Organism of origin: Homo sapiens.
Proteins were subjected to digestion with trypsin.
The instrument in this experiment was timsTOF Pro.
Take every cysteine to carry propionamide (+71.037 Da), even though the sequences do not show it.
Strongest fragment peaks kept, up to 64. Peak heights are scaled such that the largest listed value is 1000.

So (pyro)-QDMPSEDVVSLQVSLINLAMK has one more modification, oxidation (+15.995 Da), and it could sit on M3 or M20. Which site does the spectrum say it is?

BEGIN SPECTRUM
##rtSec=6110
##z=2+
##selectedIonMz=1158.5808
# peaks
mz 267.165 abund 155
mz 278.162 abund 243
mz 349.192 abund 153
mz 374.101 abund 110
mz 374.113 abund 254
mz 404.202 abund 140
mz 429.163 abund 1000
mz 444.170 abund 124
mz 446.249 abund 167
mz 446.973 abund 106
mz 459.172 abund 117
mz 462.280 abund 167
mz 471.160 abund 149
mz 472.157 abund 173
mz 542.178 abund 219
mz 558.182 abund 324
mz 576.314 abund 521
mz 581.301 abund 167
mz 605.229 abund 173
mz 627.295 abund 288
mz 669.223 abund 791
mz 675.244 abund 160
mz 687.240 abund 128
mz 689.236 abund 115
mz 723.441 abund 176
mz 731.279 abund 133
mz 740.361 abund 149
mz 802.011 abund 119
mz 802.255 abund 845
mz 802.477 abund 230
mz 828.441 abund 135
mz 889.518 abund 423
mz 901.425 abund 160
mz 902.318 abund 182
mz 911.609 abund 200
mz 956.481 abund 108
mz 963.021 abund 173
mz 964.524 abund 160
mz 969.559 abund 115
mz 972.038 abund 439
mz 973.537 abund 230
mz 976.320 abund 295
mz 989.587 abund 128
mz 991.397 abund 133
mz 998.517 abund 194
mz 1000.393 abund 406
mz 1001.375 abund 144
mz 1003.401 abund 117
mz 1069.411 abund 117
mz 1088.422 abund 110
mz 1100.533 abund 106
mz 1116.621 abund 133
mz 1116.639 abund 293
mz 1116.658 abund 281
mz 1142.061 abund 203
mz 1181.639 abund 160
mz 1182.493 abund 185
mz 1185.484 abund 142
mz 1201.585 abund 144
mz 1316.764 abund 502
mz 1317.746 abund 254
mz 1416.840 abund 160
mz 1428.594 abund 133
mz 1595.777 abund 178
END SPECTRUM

The position is M3, as in (pyro)-QDM(ox)PSEDVVSLQVSLINLAMK. Evidence: y5 at 576.314, b7 at 802.255 and y12 at 1316.764. Fits M3. Does not fit M20.

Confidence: 99%
Matched peaks:
  429.16 int. PSED
  802.26 b7
  669.22 b6-18
  576.31 y5
  1316.76 y12
  972.04 y18(2+)
  889.52 y8
  1000.39 b9
  558.18 b5
  1116.64 y10
  627.30 int. PSEDVV
  802.48 y7
  1182.49 b11-18
  963.02 y18-18(2+)
  462.28 y4
  349.19 y3
  471.16 b4
  687.24 b6
  1069.41 b10-18
  374.10 b3